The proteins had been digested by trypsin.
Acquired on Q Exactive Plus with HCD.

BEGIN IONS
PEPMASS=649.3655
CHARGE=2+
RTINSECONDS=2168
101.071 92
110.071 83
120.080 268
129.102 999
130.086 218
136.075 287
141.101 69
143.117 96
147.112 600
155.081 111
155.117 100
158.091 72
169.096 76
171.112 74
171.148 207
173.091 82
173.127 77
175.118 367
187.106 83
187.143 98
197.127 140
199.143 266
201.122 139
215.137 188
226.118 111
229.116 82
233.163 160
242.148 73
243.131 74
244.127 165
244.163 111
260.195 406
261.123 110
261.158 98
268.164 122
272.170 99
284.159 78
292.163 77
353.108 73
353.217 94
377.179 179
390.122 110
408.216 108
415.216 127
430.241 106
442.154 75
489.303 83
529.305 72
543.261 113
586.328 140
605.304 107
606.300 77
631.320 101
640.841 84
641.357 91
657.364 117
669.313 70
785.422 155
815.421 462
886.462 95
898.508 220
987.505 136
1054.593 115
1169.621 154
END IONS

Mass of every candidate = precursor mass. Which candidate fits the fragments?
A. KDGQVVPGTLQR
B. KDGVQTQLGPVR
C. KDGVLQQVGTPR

Choose C, KDGVLQQVGTPR. b and y ion matches: 4 for A, 5 for B and 11 for C.

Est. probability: 99%
Fragment ions: 101.071 [imm Q] | 158.091 [y1-NH3] | 175.118 [y1] | 226.118 [b2-H2O] | 244.127 [b2] | 272.170 [y2] | 430.241 [y4] | 529.305 [y5] | 640.841 [p-NH3^2+] | 641.357 [b6] | 657.364 [y6] | 785.422 [y7] | 898.508 [y8] | 1054.593 [y10] | 1169.621 [y11]